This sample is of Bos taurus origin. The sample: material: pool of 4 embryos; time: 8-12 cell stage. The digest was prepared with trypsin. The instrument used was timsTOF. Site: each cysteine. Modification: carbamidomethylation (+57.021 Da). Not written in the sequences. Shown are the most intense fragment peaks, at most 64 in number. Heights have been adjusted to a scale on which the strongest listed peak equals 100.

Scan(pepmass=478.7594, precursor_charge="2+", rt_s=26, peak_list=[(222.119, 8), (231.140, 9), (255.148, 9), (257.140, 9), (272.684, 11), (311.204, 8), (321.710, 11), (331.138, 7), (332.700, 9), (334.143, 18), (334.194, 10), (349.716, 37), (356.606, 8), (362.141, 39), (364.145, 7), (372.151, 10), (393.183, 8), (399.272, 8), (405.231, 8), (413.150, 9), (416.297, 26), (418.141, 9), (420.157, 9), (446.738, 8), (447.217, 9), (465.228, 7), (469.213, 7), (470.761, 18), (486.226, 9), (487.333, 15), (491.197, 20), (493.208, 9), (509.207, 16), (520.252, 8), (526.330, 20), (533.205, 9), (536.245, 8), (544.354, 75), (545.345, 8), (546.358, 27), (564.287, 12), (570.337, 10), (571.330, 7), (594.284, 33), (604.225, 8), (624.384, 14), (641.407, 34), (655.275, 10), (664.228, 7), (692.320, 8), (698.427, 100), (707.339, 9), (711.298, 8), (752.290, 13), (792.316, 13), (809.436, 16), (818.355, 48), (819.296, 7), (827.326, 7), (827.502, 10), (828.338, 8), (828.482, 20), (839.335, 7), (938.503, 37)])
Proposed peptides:
  EEGPGALRK: 99%
Elemental formula: C40H69N13O14; Bond coverage: 5 of 8; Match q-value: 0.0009; Protein match: DNA ligase (LIG1, A0A3S5ZPU0); Location: 395-403; Measured neutral mass: 955.504 Da
Matched peaks: 698.427 = y7, 544.354 = y5, 349.716 = y7²⁺, 641.407 = y6, 416.297 = y3, 487.333 = y4, 624.384 = y6-NH3, 272.684 = y5²⁺, 405.231 = y8-H2O²⁺, 399.272 = y3-NH3